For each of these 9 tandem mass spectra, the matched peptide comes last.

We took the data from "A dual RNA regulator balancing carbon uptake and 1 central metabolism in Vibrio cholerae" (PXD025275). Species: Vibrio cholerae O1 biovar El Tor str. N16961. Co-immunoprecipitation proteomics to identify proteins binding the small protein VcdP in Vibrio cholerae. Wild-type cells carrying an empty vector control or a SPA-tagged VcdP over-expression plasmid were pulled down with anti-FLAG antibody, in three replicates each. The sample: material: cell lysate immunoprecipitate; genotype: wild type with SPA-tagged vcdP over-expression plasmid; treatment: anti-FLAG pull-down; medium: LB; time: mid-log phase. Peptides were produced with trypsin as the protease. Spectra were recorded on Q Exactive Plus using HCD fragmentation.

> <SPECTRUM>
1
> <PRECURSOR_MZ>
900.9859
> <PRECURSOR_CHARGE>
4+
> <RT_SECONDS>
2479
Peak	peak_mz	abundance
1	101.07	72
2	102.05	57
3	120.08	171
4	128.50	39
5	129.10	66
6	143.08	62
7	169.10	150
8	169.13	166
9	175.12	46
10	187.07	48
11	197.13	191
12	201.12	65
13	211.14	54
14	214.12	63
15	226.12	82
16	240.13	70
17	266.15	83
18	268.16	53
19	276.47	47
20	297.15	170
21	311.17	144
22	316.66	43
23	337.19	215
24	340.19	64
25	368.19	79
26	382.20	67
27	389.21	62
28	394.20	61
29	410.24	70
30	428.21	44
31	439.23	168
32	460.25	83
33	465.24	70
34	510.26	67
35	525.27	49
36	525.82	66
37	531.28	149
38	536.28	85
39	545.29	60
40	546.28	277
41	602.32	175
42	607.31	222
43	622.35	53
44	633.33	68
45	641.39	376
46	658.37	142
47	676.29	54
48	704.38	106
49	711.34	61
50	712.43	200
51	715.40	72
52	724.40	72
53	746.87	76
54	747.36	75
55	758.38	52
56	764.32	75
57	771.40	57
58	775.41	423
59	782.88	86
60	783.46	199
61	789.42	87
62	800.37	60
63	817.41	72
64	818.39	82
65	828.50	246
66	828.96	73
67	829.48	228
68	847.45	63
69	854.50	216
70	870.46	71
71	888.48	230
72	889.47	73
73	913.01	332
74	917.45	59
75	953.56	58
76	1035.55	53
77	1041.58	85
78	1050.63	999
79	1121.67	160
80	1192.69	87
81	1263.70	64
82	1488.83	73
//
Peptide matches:
- VSTGSLIMVFEAEGAAAAAPAPAPQAAAPVAAAPAAAALK: 90%
PTMs: none | Matched intensity: 56% | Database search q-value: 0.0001 | From protein: Acetyltransferase component of pyruvate dehydrogenase complex (VC_2413, Q9KPF5)
Peak identities:
641.39  y7+
712.43  y8+
783.46  y9+
854.50  y10+
953.56  y11+
1050.63  y12+
525.82  y12++
1121.67  y13+
1192.69  y14+
1488.83  y17+
828.96  y19++
913.01  y21++
545.29  b6+
658.37  b7+
789.42  b8+
888.48  b9+
1035.55  b10+
129.10  y1-H2O+
169.10  b2-H2O+
771.40  b8-H2O+
870.46  b9-H2O+
214.12  internal-AAA
240.13  internal-AAP
266.15  internal-PAP
268.16  internal-APV
297.15  internal-APQ
311.17  internal-AAAP
337.19  internal-APAP
368.19  internal-APQA
382.20  internal-PAAAA
394.20  internal-PAPQ
410.24  internal-PVAAA
439.23  internal-PQAAA
465.24  internal-PAPQA
536.28  internal-PAPQAA
101.07  imm Q
102.05  imm E
120.08  imm F

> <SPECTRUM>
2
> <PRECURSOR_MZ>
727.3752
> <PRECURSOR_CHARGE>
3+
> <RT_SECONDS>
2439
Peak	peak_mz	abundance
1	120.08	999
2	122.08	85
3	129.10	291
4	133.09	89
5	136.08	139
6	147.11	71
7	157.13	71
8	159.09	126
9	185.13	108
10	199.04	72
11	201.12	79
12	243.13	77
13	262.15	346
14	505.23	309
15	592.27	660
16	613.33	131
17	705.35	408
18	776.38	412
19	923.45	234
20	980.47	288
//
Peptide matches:
- ALGVANVAAAFSQGFAISGADSR: 90%
PTMs: none | Matched intensity: 78% | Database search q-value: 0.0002 | From protein: Sulfate permease family protein (VC_A0103, Q9KN62)
Peak identities:
262.15  y2+
505.23  y5+
592.27  y6+
705.35  y7+
776.38  y8+
923.45  y9+
980.47  y10+
185.13  b2+
157.13  a2+
201.12  internal-IS
120.08  imm F

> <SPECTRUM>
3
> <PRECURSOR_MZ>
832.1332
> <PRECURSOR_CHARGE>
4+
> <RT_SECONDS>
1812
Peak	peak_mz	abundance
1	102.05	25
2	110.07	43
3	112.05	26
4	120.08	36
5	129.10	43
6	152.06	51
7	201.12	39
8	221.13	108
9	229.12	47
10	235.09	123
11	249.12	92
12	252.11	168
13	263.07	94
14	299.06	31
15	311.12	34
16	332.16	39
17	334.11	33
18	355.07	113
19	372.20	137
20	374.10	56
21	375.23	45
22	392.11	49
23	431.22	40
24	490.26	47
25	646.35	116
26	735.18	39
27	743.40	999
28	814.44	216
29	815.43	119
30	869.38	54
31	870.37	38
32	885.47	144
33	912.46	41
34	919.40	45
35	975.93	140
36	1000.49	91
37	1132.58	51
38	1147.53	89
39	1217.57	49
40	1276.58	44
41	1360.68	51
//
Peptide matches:
- NHEEEMNALRGQVGGDVNVEM(+15.99)DAAPGVDLSR: 90%
PTMs: oxidation on M21 | Matched intensity: 70% | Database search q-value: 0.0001 | From protein: Keratin, type I cytoskeletal 14 (KRT14, P02533)
Peak identities:
375.23  y3+
490.26  y4+
646.35  y6+
743.40  y7+
372.20  y7++
814.44  y8+
885.47  y9+
1000.49  y10+
1147.53  y11+
1276.58  y12+
252.11  b2+
869.38  b16++
975.93  b18++
201.12  internal-LS
229.12  internal-VE
263.07  internal-M(+15.99)D
334.11  internal-M(+15.99)DA
374.10  internal-EM(+15.99)D-H2O
392.11  internal-EM(+15.99)D
102.05  imm E
110.07  imm H

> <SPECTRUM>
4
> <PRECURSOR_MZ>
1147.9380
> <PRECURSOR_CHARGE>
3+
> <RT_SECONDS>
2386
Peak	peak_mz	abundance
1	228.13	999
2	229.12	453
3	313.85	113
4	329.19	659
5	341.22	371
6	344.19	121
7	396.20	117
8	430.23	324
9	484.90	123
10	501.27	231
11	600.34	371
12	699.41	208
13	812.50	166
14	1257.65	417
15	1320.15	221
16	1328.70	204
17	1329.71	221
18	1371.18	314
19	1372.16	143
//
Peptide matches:
- LNIFTITGGVQYQEHADILATTQDIVVATPGR: 90%
PTMs: none | Matched intensity: 84% | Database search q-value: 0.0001 | From protein: ATP-dependent RNA helicase SrmB (srmB, Q9KU63)
Peak identities:
329.19  y3+
430.23  y4+
501.27  y5+
600.34  y6+
699.41  y7+
812.50  y8+
1257.65  y12+
1328.70  y13+
1320.15  y25++
228.13  b2+
341.22  b3+
229.12  internal-DI
1329.71  y13+ iso1

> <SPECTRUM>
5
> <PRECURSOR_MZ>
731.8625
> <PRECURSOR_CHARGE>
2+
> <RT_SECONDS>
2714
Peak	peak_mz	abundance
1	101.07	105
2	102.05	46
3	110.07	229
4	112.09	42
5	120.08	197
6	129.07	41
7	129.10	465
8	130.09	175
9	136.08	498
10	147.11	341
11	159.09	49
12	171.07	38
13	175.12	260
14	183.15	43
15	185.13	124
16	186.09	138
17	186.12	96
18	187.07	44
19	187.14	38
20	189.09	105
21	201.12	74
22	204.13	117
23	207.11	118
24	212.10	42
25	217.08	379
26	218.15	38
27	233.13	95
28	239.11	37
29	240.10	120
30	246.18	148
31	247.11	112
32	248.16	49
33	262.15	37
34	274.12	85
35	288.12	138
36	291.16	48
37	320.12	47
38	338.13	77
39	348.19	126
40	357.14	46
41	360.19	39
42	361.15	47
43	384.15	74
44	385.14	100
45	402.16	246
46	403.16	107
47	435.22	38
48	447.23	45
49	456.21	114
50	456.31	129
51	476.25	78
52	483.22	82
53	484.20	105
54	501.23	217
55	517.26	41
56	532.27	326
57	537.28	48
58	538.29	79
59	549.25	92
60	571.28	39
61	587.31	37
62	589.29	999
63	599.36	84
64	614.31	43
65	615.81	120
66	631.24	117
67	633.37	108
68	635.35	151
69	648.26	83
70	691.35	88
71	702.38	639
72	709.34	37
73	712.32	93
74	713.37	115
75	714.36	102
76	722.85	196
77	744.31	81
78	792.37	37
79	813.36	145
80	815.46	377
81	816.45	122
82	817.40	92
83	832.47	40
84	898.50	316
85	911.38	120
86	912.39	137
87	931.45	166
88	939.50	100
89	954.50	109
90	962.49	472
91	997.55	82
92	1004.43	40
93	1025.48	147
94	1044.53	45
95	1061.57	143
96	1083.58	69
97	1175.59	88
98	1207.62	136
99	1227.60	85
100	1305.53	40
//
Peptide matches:
- TDANVM(+15.99)ILGPSGSGK: 99%
PTMs: oxidation on M6 | Matched intensity: 53% | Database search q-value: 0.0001 | From protein: Sigma-54 dependent response regulator (VC_2135, Q9KQ67)
Peak identities:
147.11  y1+
204.13  y2+
291.16  y3+
348.19  y4+
435.22  y5+
532.27  y6+
589.29  y7+
702.38  y8+
815.46  y9+
962.49  y10+
1061.57  y11+
1175.59  y12+
217.08  b2+
288.12  b3+
402.16  b4+
501.23  b5+
648.26  b6+
931.45  b9+
129.10  y1-H2O+
130.09  y1-NH3+
186.12  y2-H2O+
571.28  y7-H2O+
898.50  y10-CH4SO+
1044.53  y11-NH3+
384.15  b4-H2O+
483.22  b5-H2O+
484.20  b5-NH3+
631.24  b6-NH3+
744.31  b7-NH3+
189.09  a2+
186.09  internal-AN
187.07  internal-DA
247.11  internal-VM(+15.99)
360.19  internal-VM(+15.99)I
361.15  internal-NVM(+15.99)

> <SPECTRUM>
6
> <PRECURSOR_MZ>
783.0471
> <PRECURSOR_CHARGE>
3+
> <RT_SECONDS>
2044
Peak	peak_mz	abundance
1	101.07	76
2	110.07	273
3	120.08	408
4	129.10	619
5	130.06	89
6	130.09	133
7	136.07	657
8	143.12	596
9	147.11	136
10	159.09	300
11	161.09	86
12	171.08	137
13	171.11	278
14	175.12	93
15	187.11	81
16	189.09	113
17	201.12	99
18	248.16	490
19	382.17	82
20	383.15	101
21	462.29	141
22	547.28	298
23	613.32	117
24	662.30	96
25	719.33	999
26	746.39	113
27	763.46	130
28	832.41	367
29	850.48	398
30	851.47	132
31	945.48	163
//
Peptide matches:
- GIEDAAM(+15.99)EHGYLVLLGDSGQQK: 90%
PTMs: oxidation on M7 | Matched intensity: 60% | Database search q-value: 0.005 | From protein: HTH-type transcriptional repressor CytR (VC_2677, Q9KNQ4)
Peak identities:
147.11  y1+
547.28  y5+
662.30  y6+
719.33  y7+
832.41  y8+
945.48  y9+
171.11  b2+
129.10  y1-H2O+
130.09  y1-NH3+
143.12  a2+
101.07  imm Q
110.07  imm H
136.07  imm Y

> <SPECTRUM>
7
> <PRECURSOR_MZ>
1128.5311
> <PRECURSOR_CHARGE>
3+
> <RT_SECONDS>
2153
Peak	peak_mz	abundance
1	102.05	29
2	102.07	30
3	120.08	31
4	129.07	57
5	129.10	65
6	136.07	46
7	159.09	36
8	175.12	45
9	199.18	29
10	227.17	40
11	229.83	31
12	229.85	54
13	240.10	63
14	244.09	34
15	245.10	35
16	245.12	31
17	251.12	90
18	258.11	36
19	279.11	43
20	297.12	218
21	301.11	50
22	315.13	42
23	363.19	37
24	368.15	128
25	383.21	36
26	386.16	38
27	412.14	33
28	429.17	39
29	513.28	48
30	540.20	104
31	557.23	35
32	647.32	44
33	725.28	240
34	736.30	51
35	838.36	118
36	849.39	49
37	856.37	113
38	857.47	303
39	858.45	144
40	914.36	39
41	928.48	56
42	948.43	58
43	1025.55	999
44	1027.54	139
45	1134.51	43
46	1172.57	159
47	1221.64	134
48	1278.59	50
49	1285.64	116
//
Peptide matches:
- EQGAGDQGIMFGYATNETEVLM(+15.99)PAPITYAHR: 90%
PTMs: oxidation on M22 | Matched intensity: 65% | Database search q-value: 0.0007 | From protein: S-adenosylmethionine synthase (metK, Q9KUP3)
Peak identities:
175.12  y1+
383.21  y3+
647.32  y5+
1025.55  y9+
513.28  y9++
1172.57  y10+
1285.64  y11+
258.11  b2+
315.13  b3+
386.16  b4+
856.37  b9+
240.10  b2-H2O+
297.12  b3-H2O+
368.15  b4-H2O+
540.20  b6-H2O+
725.28  b8-H2O+
838.36  b9-H2O+
102.05  a1+
129.07  internal-GA
244.09  internal-DQ
251.12  internal-MF-CO
279.11  internal-MF
301.11  internal-GDQ
120.08  imm F
136.07  imm Y

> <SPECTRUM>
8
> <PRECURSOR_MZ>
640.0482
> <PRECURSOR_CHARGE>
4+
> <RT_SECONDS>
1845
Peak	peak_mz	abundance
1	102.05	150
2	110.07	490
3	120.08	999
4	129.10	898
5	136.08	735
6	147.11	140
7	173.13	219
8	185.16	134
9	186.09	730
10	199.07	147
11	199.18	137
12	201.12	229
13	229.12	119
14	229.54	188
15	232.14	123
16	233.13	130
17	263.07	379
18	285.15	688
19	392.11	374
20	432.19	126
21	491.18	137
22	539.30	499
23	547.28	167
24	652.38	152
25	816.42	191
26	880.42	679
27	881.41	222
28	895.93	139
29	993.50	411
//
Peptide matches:
- M(+15.99)DEVIYEEFKGTGNM(+15.99)ELHLNR: 90%
PTMs: oxidation on M1 and oxidation on M15 | Matched intensity: 47% | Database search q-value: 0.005 | From protein: Transcription termination factor Rho (rho, Q9KV50)
Peak identities:
539.30  y4+
652.38  y5+
895.93  y15++
263.07  b2+
392.11  b3+
491.18  b4+
199.07  b2-CH4SO+
201.12  internal-EV-CO
229.12  internal-EV
102.05  imm E
110.07  imm H
120.08  imm F
136.08  imm Y

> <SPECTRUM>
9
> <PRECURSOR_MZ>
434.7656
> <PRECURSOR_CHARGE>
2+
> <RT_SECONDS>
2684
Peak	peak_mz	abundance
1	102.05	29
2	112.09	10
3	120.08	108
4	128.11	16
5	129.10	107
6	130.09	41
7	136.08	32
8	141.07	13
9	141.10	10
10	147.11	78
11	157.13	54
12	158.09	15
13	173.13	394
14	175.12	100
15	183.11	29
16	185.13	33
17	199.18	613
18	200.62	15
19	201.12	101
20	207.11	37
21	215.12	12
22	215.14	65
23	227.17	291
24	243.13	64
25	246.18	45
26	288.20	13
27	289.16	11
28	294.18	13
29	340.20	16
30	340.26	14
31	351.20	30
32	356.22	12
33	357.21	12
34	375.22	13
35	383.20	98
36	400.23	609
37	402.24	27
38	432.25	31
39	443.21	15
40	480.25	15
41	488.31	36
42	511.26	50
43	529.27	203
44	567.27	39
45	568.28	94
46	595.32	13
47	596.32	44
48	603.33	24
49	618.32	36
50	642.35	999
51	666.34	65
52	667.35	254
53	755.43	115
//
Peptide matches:
- IILEPAGR: 99%
PTMs: none | Matched intensity: 64% | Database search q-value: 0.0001 | From protein: Putative mannose-1-phosphate guanylyltransferase (rfbA, Q07024)
Peak identities:
175.12  y1+
400.23  y4+
200.62  y4++
529.27  y5+
642.35  y6+
755.43  y7+
227.17  b2+
340.26  b3+
158.09  y1-NH3+
215.12  y2-NH3+
383.20  y4-NH3+
511.26  y5-H2O+
199.18  a2+
215.14  internal-LE-CO
243.13  internal-LE
356.22  internal-ILE
102.05  imm E
112.09  imm R-NH3